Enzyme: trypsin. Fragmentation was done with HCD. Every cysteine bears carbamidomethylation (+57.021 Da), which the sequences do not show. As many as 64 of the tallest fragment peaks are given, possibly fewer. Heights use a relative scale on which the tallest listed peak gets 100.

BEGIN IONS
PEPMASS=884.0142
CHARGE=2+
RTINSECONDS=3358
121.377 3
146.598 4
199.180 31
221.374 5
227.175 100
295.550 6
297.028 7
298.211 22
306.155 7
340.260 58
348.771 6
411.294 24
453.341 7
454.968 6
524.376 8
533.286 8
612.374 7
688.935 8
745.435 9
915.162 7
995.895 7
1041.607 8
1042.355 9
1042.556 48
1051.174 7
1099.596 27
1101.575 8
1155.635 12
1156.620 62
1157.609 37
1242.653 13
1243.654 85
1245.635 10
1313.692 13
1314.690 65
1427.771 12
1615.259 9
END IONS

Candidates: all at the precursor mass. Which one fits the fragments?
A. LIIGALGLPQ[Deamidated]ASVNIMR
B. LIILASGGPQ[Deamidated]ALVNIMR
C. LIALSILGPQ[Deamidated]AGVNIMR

Answer: B
Matching the b and y ions to the spectrum gives 5 for A, 13 for B and 6 for C.

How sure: 0.98
Peak identities:
199.180  a2
227.175  b2
298.211  int ILA
306.155  y2
340.260  b3
411.294  int IILA
453.341  b4
524.376  b5
533.286  y4
745.435  y6
1042.556  y9
1099.596  y10
1156.620  y11
1243.654  y12
1314.690  y13
1427.771  y14